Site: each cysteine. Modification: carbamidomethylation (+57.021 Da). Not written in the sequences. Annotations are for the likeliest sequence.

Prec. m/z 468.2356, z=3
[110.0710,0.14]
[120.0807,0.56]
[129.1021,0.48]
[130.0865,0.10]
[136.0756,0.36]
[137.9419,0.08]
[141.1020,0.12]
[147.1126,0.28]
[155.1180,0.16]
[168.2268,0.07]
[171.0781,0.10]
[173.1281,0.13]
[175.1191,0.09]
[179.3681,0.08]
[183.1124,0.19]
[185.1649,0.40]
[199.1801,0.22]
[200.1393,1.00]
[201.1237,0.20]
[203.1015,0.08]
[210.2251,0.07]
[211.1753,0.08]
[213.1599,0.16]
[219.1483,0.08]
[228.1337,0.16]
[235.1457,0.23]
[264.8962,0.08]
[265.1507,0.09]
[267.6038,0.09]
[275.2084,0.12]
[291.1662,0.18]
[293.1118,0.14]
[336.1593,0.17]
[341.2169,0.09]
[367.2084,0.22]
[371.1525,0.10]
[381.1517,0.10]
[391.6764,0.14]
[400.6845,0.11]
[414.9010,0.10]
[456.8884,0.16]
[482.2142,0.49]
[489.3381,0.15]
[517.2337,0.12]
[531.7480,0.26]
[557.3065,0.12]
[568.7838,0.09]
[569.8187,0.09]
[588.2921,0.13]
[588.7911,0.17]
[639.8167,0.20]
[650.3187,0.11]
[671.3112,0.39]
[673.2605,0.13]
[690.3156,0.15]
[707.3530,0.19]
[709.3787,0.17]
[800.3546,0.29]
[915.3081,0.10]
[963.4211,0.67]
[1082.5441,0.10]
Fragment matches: [(110.0710, "imm. H"), (129.1021, "y(1)-H2O"), (130.0865, "y(1)-NH3"), (136.0756, "imm. Y"), (147.1126, "y(1)"), (185.1649, "int LV-CO"), (200.1393, "a(2)"), (213.1599, "int LV"), (228.1337, "b(2)"), (291.1662, "y(3)"), (293.1118, "int YE"), (336.1593, "y(6)++"), (341.2169, "b(3)"), (381.1517, "int HQD"), (391.6764, "y(7)-H2O++"), (400.6845, "y(7)++"), (482.2142, "y(8)++"), (517.2337, "y(5)-NH3"), (531.7480, "y(9)++"), (588.2921, "y(10)++"), (588.7911, "y(10)++ isotope"), (671.3112, "y(6)"), (800.3546, "y(7)"), (963.4211, "y(8)")]
Candidate peptides: {"NLLVYEHQDGSK": "almost certain"}
PTMs: none | Calculated monoisotopic mass: 1401.6888 Da | Matched intensity: 56% | From protein: Serine/threonine-protein kinase DCLK1 (DCLK1, O15075) | Residues: 516-527 | Precursor neutral mass: 1401.685 Da | Termini: one end was not made by the enzyme

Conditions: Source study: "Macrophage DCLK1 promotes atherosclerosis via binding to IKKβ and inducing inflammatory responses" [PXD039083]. Derived from Homo sapiens. Sample details: strain: HEK293T; material: cell lysate immunoprecipitate; genotype: Flag-DCLK1 overexpression; extract: co-immunoprecipitation. Peptides were generated by digestion with trypsin. Fragmentation was carried out by HCD, with Q Exactive Plus as the instrument.